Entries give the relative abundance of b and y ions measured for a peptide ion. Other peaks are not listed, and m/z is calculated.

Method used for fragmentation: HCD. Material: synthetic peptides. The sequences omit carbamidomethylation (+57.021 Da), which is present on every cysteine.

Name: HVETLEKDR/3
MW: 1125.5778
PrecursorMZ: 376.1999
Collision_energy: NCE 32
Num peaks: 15
175.119 93 y1
209.624 5 y3^2
237.135 67 b2
290.146 49 y2
290.658 5 b5^2
330.687 7 y5^2
366.177 28 b3
381.211 9 y6^2
418.241 88 y3
467.225 61 b4
547.283 100 y4
580.309 13 b5
660.367 16 y5
761.415 17 y6
890.458 7 y7

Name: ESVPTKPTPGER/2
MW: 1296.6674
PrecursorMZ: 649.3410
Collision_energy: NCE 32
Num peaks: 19
175.119 6 y1
217.082 12 b2
316.150 2 b3
328.672 1 y6^2
392.719 12 y7^2
413.203 1 b4
443.243 3 y8^2
458.236 6 y4
491.769 100 y9^2
541.304 11 y10^2
559.283 3 y5
584.820 5 y11^2
656.336 91 y6
784.431 11 y7
840.446 1 b8
885.479 12 y8
982.532 64 y9
1081.600 1 y10
1123.563 1 b11

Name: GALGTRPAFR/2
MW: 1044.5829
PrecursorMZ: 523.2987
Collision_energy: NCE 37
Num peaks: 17
129.066 13 b2
175.119 74 y1
242.150 11 b3
299.171 6 b4
322.187 3 y2
323.693 4 y5^2
374.217 4 y6^2
393.224 4 y3
400.219 3 b5
402.727 10 y7^2
459.269 11 y8^2
490.277 100 y4
494.788 8 y9^2
556.320 24 b6
724.410 12 b8
804.448 6 y7
871.478 24 b9

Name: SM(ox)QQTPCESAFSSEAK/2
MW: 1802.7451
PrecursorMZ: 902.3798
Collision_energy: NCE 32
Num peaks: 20
147.113 3 y1
218.150 7 y2
235.075 21 b2
347.193 3 y3
363.133 15 b3
434.225 5 y4
491.192 8 b4
521.257 15 y5
592.240 9 b5
606.764 8 y11^2
657.288 1 y12^2
668.325 12 y6
739.362 7 y7
826.394 14 y8
955.437 8 y9
1115.467 6 y10
1212.520 100 y11
1313.568 25 y12
1441.626 5 y13
1569.685 1 y14

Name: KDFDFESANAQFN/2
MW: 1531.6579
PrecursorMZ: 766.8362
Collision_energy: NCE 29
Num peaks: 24
133.061 32 y1
244.129 14 b2
280.129 89 y2
391.198 15 b3
408.188 20 y3
435.187 7 b7^2
470.706 3 b8^2
479.225 5 y4
506.225 44 b4
527.727 38 b9^2
563.246 100 b10^2
593.268 5 y5
627.275 10 b11^2
653.293 42 b5
664.305 3 y6
700.810 26 b12^2
751.337 3 y7
782.336 69 b6
869.368 32 b7
940.405 56 b8
1027.448 3 y9
1054.448 63 b9
1125.485 55 b10
1253.543 68 b11

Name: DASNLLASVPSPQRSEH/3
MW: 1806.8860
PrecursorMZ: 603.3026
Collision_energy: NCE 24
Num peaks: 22
156.077 11 y1
187.071 16 b2
274.103 7 b3
377.186 3 y6^2
388.146 9 b4
420.702 1 y7^2
469.228 42 y8^2
501.230 24 b5
518.762 9 y9^2
562.278 26 y10^2
597.797 85 y11^2
614.314 7 b6
654.339 100 y12^2
685.352 2 b7
710.881 24 y13^2
753.364 4 y6
767.902 21 y14^2
772.384 1 b8
811.418 34 y15^2
840.396 1 y7
937.449 28 y8
1123.549 1 y10

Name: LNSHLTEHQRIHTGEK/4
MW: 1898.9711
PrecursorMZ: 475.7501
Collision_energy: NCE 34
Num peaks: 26
147.113 60 y1
228.134 16 b2
276.155 6 y2
315.166 6 b3
333.177 16 y3
369.200 7 y9^3
398.203 8 b7^2
434.225 40 y4
445.897 10 y11^3
452.225 17 b4
484.767 15 y8^2
523.274 15 b13^3
529.278 56 y13^3
553.297 45 y9^2
558.289 34 y14^3
571.283 12 y5
585.296 16 b15^3
596.303 53 y15^3
608.813 15 b10^2
617.818 15 y10^2
668.342 85 y11^2
684.367 7 y6
724.884 100 y12^2
793.413 11 y13^2
968.527 9 y8
1335.676 6 y11

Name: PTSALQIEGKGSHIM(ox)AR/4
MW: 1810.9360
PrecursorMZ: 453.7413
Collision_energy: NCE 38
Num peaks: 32
175.119 33 y1
199.108 30 b2
215.116 2 y5^3
246.156 22 y2
253.641 3 y4^2
286.140 21 b3
322.171 12 y5^2
324.840 1 y9^3
357.177 100 b4
365.687 4 y6^2
393.191 32 y3
394.198 26 y7^2
436.230 2 b13^3
448.235 3 y12^3
458.245 15 y8^2
470.261 40 b5
486.756 41 y9^2
506.276 25 y4
541.796 1 b11^2
551.277 26 y10^2
572.302 2 y16^3
598.320 17 b6
607.819 18 y11^2
643.334 14 y5
671.848 4 y12^2
728.390 4 y13^2
730.366 11 y6
763.909 1 y14^2
787.388 36 y7
915.483 2 y8
972.504 8 y9
1101.547 5 y10

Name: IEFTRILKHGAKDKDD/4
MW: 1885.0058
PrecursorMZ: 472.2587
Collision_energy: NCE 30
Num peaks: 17
134.045 5 y1
243.134 8 b2
249.072 4 y2
374.677 3 y7^2
377.167 2 y3
443.207 22 y8^2
492.194 1 y4
499.611 5 y13^3
507.254 2 y9^2
548.634 60 y14^3
563.796 1 y10^2
591.648 100 y15^3
620.289 1 y5
647.351 1 b5
691.326 2 y6
748.347 10 y7
885.406 2 y8

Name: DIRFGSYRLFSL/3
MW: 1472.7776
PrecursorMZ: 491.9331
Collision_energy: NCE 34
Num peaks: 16
132.102 96 y1
219.134 44 y2
229.118 7 b2
385.219 14 b3
498.257 100 b8^2
532.288 7 b4
554.799 43 b9^2
589.309 7 b5
623.341 25 y10^2
628.333 67 b10^2
635.388 8 y5
671.849 81 b11^2
676.341 12 b6
798.451 8 y6
839.405 4 b7
885.483 4 y7

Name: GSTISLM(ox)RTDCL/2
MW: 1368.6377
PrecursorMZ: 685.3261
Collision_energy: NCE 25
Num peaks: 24
132.102 1 y1
145.061 1 b2
246.108 12 b3
292.133 23 y2
359.193 9 b4
407.159 4 y3
446.225 5 b5
462.717 1 y7^2
506.234 4 y8^2
508.207 3 y4
539.763 2 b10^2
562.776 10 y9^2
613.299 4 y10^2
619.779 4 b11^2
656.815 3 y11^2
664.308 14 y5
811.344 27 y6
862.445 5 b8
924.428 29 y7
963.493 8 b9
1011.460 100 y8
1078.520 16 b10
1124.544 11 y9
1238.550 2 b11

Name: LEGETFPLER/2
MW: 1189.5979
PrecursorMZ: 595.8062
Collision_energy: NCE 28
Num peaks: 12
175.119 13 y1
243.134 62 b2
300.155 12 b3
304.162 3 y2
429.198 6 b4
514.298 45 y4
539.264 9 y9^2
661.367 24 y5
762.414 38 y6
891.457 7 y7
948.479 100 y8
1077.521 15 y9

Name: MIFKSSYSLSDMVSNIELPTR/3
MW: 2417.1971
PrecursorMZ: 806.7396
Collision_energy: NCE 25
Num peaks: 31
175.119 10 y1
245.132 20 b2
276.167 5 y2
373.219 78 y3
392.200 3 b3
486.303 45 y4
520.295 5 b4
529.273 8 b9^2
572.789 4 b10^2
615.346 83 y5
630.302 49 b11^2
694.359 6 b6
695.823 13 b12^2
728.430 24 y6
745.357 12 b13^2
788.873 8 b14^2
842.473 29 y7
845.894 5 b15^2
857.423 7 b7
902.436 17 b16^2
929.505 100 y8
944.455 12 b8
966.958 6 b17^2
1028.573 26 y9
1057.539 12 b9
1087.544 8 y19^2
1144.571 8 b10
1159.614 5 y10
1259.598 29 b11
1390.638 12 b12
1489.707 5 b13